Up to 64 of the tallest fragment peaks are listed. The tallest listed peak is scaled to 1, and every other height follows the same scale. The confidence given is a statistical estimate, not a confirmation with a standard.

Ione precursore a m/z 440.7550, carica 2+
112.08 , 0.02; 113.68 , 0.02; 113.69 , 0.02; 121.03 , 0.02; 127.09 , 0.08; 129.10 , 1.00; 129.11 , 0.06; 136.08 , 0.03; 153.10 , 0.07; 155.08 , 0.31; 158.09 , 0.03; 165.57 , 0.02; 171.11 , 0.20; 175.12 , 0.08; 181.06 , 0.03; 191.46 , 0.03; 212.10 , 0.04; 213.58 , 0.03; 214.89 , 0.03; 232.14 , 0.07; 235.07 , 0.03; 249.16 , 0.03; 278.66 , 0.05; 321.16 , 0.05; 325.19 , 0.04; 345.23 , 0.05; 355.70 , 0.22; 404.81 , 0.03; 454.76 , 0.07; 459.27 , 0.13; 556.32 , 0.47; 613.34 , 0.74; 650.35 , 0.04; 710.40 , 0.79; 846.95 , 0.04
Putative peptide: (+42.01)-KPGPNLGR
ID confidence: near certain, 99%
Monoisotopic mass: 879.4927 Da; Error: +3.2 ppm; Explained intensity: 67%; Bonds covered: 7 of 7; From protein: DNA-(apurinic or apyrimidinic site) endonuclease 2 (APEX2, Q9UBZ4); Position in protein: 483-490; Species: Homo sapiens; Observed mass: 879.495 Da
Peak identities: internal PG-CO = 127.09; internal PG = 155.08; y1-NH3 = 158.09; b1 = 171.11; y1 = 175.12; internal PN = 212.10; y2 = 232.14; y5++ = 278.66; b3 = 325.19; y3 = 345.23; y7++ = 355.70; y4 = 459.27; y5 = 556.32; y6 = 613.34; y7 = 710.40

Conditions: Species of origin: Homo sapiens. enzyme=trypsin. Fragmentation mode: HCD.